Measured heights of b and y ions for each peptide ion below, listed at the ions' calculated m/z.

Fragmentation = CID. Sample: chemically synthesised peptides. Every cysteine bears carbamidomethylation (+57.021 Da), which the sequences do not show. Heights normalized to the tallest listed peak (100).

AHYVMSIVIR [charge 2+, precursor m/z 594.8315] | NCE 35
175.119 1 y1
209.103 33 b2
288.203 3 y2
294.197 1 y5 2+
372.167 40 b3
387.271 4 y3
401.699 1 b7 2+
451.234 1 b8 2+
471.235 14 b4
500.355 4 y4
559.313 14 y9 2+
587.388 16 y5
602.276 3 b5
689.308 3 b6
718.428 30 y6
802.392 3 b7
817.496 48 y7
901.460 3 b8
980.560 100 y8
1014.544 4 b9
1117.619 1 y9

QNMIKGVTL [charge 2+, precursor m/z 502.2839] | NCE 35
233.150 100 y2
243.109 28 b2
259.171 2 y5 2+
308.168 1 b5 2+
332.218 5 y3
374.149 17 b3
381.233 13 y7 2+
386.213 21 b7 2+
389.239 24 y4
436.737 97 b8 2+
438.255 15 y8 2+
487.233 22 b4
517.334 82 y5
615.328 4 b5
630.419 49 y6
672.350 1 b6
761.459 36 y7
771.418 55 b7
872.466 25 b8
875.502 5 y8

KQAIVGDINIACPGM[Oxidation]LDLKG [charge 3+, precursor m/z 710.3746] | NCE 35
204.134 1 y2
221.145 1 b4 2+
257.161 1 b2
273.168 1 y5 2+
299.190 2 b6 2+
317.218 4 y3
328.198 2 b3
375.197 1 y7 2+
413.245 2 b8 2+
423.723 15 y8 2+
432.245 2 y4
441.282 5 b4
470.267 14 b9 2+
503.738 17 y9 2+
526.809 11 b10 2+
539.257 11 y10 2+
540.350 14 b5
545.329 9 y5
562.327 13 b11 2+
597.372 10 b6
642.342 28 b12 2+
652.820 6 y12 2+
692.365 100 y6
719.380 2 b14 2+
749.386 4 y7
792.897 3 b15 2+
795.387 5 y15 2+
825.483 5 b8
844.921 8 y16 2+
846.439 33 y8
849.439 9 b16 2+
901.463 5 y17 2+
906.953 7 b17 2+
936.982 9 y18 2+
939.526 7 b9
963.495 15 b18 2+
1001.011 9 y19 2+
1006.470 19 y9
1052.610 5 b10
1077.507 13 y10
1123.647 6 b11
1190.591 1 y11
1283.678 3 b12
1304.634 1 y12
1380.730 1 b13

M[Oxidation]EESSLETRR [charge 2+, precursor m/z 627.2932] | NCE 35
175.119 1 y1
277.085 7 b2
331.220 1 y2
337.701 2 y5 2+
381.217 6 y6 2+
406.128 11 b3
424.733 81 y7 2+
432.268 38 y3
489.254 100 y8 2+
493.160 5 b4
540.237 4 b9 2+
553.775 12 y9 2+
561.310 7 y4
580.192 6 b5
674.394 3 y5
693.276 3 b6
822.319 8 b7
848.458 5 y7
923.366 1 b8
977.501 1 y8
1079.467 12 b9
1106.544 2 y9

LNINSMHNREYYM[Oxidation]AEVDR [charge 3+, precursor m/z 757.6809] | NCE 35
228.134 3 b2
290.146 1 y2
295.151 1 y5 2+
341.218 3 b3
389.214 5 y3
450.200 1 y7 2+
455.261 2 b4
518.257 3 y4
540.772 4 b9 2+
542.293 4 b5
589.294 8 y5
605.293 9 b10 2+
673.334 7 b6
674.304 6 y10 2+
686.825 15 b11 2+
731.325 22 y11 2+
736.329 100 y6
768.357 11 b12 2+
799.854 28 y12 2+
810.393 14 b7
841.874 7 b13 2+
865.375 14 y13 2+
877.393 14 b14 2+
899.393 11 y7
908.891 33 y14 2+
924.436 4 b8
941.914 5 b15 2+
965.912 65 y15 2+
991.448 3 b16 2+
1022.454 45 y16 2+
1048.962 21 b17 2+
1062.456 5 y8
1079.476 6 y17 2+
1191.499 2 y9
1209.579 1 b10
1372.643 1 b11
1535.706 1 b12
1598.702 1 y12
1753.778 1 b14

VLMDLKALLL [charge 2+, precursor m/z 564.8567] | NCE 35
213.160 28 b2
245.186 21 y2
335.747 1 y6 2+
344.200 4 b3
358.270 2 y3
393.260 1 y7 2+
429.307 6 y4
442.767 4 b8 2+
458.780 24 y8 2+
459.227 24 b4
499.309 30 b9 2+
515.322 7 y9 2+
557.402 15 y5
572.311 18 b5
670.486 12 y6
700.406 6 b6
771.443 4 b7
785.513 33 y7
884.527 52 b8
916.554 100 y8
997.611 52 b9
1029.638 2 y9

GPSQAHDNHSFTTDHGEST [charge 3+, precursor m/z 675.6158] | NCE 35
207.098 5 y2
242.114 3 b3
336.140 3 y3
347.151 1 b7 2+
370.172 5 b4
393.162 4 y4
404.173 1 b8 2+
424.175 6 y8 2+
441.209 8 b5
472.702 51 b9 2+
497.709 1 y9 2+
516.218 73 b10 2+
530.221 20 y5
541.225 3 y10 2+
578.268 17 b6
589.752 60 b11 2+
609.755 8 y11 2+
640.276 18 b12 2+
645.247 13 y6
666.776 54 y12 2+
690.800 7 b13 2+
693.295 61 b7
724.290 20 y13 2+
746.295 15 y7
748.313 31 b14 2+
792.819 52 y14 2+
807.338 20 b8
816.843 44 b15 2+
828.338 52 y15 2+
845.354 20 b16 2+
847.343 45 y8
892.367 31 y16 2+
909.875 100 b17 2+
935.883 65 y17 2+
944.397 37 b9
953.391 34 b18 2+
984.409 1 y18 2+
994.411 54 y9
1031.429 2 b10
1081.443 45 y10
1178.497 1 b11
1218.502 1 y11
1279.545 1 b12
1332.545 2 y12
1447.572 1 y13
1495.620 1 b14
1584.631 1 y14

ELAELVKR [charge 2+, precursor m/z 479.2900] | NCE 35
175.119 28 y1
243.134 16 b2
258.187 5 y4 2+
303.214 40 y2
314.171 27 b3
392.234 1 b7 2+
402.282 61 y3
443.214 8 b4
515.366 88 y4
556.298 7 b5
644.409 51 y5
655.366 9 b6
715.446 100 y6
783.461 5 b7
828.530 1 y7

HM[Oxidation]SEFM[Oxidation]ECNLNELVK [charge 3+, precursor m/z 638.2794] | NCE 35
186.570 1 b3 2+
246.181 6 y2
251.092 1 b4 2+
285.102 1 b2
301.679 1 y5 2+
324.626 1 b5 2+
358.221 1 y6 2+
359.265 5 y3
372.134 1 b3
398.144 16 b6 2+
415.243 2 y7 2+
488.308 7 y4
495.258 11 y8 2+
501.176 6 b4
542.680 18 b8 2+
559.779 5 y9 2+
599.702 12 b9 2+
602.351 36 y5
648.245 20 b5
656.244 43 b10 2+
706.831 2 y11 2+
713.265 6 b11 2+
715.435 16 y6
771.352 1 y12 2+
777.786 19 b12 2+
795.280 12 b6
814.868 1 y13 2+
829.478 26 y7
834.329 34 b13 2+
883.863 100 b14 2+
888.386 1 y14 2+
924.323 9 b7
989.508 10 y8
1084.353 2 b8
1118.551 7 y9
1198.396 1 b9
1265.586 1 y10
1311.480 1 b10
1425.523 1 b11
1554.566 1 b12
1667.650 1 b13

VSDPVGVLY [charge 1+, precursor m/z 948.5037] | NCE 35
295.165 1 y2
302.135 1 b3
394.234 1 y3
399.187 1 b4
451.255 1 y4
498.256 5 b5
550.324 1 y5
555.277 7 b6
647.376 20 y6
654.346 100 b7
762.403 5 y7
767.430 77 b8
849.435 1 y8